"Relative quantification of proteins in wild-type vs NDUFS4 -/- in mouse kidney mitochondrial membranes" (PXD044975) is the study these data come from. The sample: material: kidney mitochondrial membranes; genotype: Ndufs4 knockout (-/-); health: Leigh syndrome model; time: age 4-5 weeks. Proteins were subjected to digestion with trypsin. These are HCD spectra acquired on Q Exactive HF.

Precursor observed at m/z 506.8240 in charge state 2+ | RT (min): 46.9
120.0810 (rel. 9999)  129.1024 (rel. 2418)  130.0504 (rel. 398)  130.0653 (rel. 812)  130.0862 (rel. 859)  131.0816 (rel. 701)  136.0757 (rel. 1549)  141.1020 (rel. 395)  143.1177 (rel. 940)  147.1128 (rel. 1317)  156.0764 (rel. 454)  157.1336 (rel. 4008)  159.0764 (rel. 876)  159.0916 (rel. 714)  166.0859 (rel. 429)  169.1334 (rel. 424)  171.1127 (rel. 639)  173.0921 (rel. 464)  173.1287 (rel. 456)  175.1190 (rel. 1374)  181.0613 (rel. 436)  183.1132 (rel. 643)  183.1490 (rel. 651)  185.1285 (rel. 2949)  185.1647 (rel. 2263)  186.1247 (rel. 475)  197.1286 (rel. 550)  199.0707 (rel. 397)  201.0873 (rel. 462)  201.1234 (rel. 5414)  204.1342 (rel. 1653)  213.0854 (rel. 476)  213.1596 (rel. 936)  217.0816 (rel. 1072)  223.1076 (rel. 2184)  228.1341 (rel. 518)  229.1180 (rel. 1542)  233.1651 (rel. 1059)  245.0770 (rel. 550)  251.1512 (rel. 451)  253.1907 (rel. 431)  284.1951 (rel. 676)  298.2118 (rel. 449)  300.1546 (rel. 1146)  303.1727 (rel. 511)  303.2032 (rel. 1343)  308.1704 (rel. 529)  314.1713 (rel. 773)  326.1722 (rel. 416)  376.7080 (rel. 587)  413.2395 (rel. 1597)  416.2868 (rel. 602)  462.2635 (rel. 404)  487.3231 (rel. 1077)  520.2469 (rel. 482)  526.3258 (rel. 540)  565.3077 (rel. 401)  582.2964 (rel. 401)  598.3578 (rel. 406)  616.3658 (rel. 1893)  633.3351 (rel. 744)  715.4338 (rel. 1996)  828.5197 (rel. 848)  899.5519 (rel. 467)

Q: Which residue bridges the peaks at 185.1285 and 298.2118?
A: Taking the difference yields 113.0833, in agreement with leucine or isoleucine (L/I), residue mass 113.0841.

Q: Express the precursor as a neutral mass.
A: Applying (m/z − 1.00728) × 2 yields 1011.633 Da.

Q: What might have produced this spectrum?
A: LAIVEALVGK
Confidence: secure

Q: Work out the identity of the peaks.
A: 147.1128 y1; 204.1342 y2; 303.2032 y3; 416.2868 y4; 487.3231 y5; 616.3658 y6; 715.4338 y7; 828.5197 y8; 899.5519 y9; 185.1285 b2; 298.2118 b3; 526.3258 b5; 129.1024 y1-H2O; 130.0862 y1-NH3; 186.1247 y2-H2O; 598.3578 y6-H2O; 157.1336 a2; 284.1951 internal-AIV; 300.1546 internal-VEA; 314.1713 internal-EAL; 413.2395 internal-AIVE

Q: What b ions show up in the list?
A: b2, b3 and b5.

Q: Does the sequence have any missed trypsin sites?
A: No missed sites.

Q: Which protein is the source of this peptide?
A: Parkinson disease protein 7 homolog (Park7, Q99LX0), residues 166 to 175.